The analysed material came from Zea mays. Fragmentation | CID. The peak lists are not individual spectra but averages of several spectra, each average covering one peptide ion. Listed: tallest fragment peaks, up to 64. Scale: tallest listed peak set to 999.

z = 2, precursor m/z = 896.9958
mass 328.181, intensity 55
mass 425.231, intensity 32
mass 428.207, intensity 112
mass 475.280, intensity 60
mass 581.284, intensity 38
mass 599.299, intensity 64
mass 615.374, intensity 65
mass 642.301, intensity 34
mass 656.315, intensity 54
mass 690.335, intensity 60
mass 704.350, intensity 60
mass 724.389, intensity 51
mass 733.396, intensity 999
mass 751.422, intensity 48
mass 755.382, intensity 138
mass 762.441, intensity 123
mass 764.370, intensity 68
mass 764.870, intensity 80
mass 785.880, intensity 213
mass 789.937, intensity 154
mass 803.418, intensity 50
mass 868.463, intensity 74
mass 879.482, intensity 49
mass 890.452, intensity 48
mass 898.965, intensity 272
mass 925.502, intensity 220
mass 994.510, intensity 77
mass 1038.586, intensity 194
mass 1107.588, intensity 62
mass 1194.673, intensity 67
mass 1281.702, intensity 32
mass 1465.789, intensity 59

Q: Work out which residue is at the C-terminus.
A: K, that is, lysine.

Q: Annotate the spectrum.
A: 328.18 is b3; 425.23 is b4; 428.21 is PSSGV internal; 581.28 is b6-H2O; 599.30 is b6; 615.37 is y6; 656.32 is b7; 724.39 is y14-H2O^2; 733.40 is y14^2; 755.38 is b8; 762.44 is y7; 789.94 is y15^2; 868.46 is b9; 925.50 is y8; 1038.59 is y9; 1194.67 is y11; 1281.70 is y12; 1465.79 is y14

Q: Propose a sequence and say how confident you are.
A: VDIPSSGVIYFNVGVVK, confident, 99%